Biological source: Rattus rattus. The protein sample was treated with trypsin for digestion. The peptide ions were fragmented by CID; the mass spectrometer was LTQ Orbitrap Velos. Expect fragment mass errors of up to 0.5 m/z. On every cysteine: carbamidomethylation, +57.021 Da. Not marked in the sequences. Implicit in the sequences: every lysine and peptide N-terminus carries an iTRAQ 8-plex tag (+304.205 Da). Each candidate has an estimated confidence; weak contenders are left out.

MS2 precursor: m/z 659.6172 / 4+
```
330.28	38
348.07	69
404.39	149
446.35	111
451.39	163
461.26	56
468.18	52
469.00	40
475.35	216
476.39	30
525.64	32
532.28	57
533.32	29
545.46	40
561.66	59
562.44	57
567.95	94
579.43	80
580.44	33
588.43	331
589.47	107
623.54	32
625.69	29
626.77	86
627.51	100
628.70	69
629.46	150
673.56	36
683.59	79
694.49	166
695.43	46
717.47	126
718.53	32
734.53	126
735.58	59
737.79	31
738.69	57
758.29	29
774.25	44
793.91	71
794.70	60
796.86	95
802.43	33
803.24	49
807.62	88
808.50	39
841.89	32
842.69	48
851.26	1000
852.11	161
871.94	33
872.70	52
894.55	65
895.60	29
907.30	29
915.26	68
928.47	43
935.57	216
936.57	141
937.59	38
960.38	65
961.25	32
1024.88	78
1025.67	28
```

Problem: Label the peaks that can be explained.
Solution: y1 +K = 451.39, y2 +Q = 579.43, y3 +D = 694.49, y4 +I = 807.62, y5 +E = 936.57, y13^2 = 851.26, b2 +VA = 475.35, b3 +I = 588.43, b4 +E = 717.47, b5 +W[+31.9898] = 935.57, b1 or y4^2 = 404.39, b2 iso1 = 476.39, y2 iso1 = 580.44, b3 iso1 = 589.47, y3 iso1 = 695.43, b4 iso1 = 718.53, y4 iso1 = 808.50, y5 iso1 = 937.59

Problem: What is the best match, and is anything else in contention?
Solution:
1. VAIEW[+31.9898]PGANAQLLEIDQK: 0.90